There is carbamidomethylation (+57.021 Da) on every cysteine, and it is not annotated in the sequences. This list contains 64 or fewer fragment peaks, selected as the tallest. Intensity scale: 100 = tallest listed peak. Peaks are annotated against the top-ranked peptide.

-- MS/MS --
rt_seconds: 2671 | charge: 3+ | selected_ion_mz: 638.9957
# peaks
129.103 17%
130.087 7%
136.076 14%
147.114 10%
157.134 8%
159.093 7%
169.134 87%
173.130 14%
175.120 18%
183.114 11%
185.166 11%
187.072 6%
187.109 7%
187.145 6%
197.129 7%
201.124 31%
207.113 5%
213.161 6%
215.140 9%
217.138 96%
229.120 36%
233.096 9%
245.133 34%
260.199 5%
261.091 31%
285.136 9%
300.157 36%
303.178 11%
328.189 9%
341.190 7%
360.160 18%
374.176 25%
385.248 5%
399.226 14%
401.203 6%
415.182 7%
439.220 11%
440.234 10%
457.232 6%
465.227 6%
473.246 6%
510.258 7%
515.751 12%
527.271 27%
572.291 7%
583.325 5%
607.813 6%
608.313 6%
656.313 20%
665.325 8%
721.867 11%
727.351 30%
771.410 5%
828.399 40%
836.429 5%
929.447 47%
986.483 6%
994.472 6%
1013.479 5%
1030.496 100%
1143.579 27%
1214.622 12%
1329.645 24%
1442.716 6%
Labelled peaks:
| m/z | ion |
|---|---|
| 175.120 | y(1) |
| 303.178 | y(2) |
| 440.234 | y(3) |
| 527.271 | y(4) |
| 656.313 | y(5) |
| 727.351 | y(6) |
| 828.399 | y(7) |
| 929.447 | y(8) |
| 465.227 | y(8)²⁺ |
| 1030.496 | y(9) |
| 515.751 | y(9)²⁺ |
| 1143.579 | y(10) |
| 572.291 | y(10)²⁺ |
| 1214.622 | y(11) |
| 607.813 | y(11)²⁺ |
| 1329.645 | y(12) |
| 665.325 | y(12)²⁺ |
| 721.867 | y(13)²⁺ |
| 771.410 | y(14)²⁺ |
| 245.133 | b(2) |
| 374.176 | b(3) |
| 473.246 | b(4) |
| 217.138 | a(2) |
| 185.166 | internal-VI-CO |
| 187.072 | internal-DA |
| 187.145 | internal-IT-CO |
| 197.129 | internal-IT-H2O |
| 201.124 | internal-EV-CO |
| 213.161 | internal-VI |
| 215.140 | internal-IT |
| 229.120 | internal-EV |
| 233.096 | internal-ME-CO |
| 261.091 | internal-ME |
| 300.157 | internal-IDA |
| 328.189 | internal-VID |
| 360.160 | internal-MEV |
| 399.226 | internal-VIDA |
| 401.203 | internal-DAIT |
| 457.232 | internal-EVID |
| 608.313 | y(11)²⁺+i |
Best match: IMEVIDAITTTAQ[Deamidated]SHQR [99%]
Modified residues: deamidation on Q13
Calculated monoisotopic mass: 1913.9517 Da
Precursor error: +7.1 ppm
Matched intensity: 75%
Bonds covered: 15 of 16
Protein: ATP-dependent 6-phosphofructokinase, liver type (PFKL, P17858)
Position in protein: 185-201
Taxon: Homo sapiens
Precursor neutral mass: 1913.965 Da
Order not fixed by the main ion series: I1-M2

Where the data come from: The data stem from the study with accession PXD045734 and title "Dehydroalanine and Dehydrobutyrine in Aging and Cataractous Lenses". In terms of species, the sample is from Homo sapiens. The digest was prepared with trypsin. Run on Q Exactive, fragmented with HCD.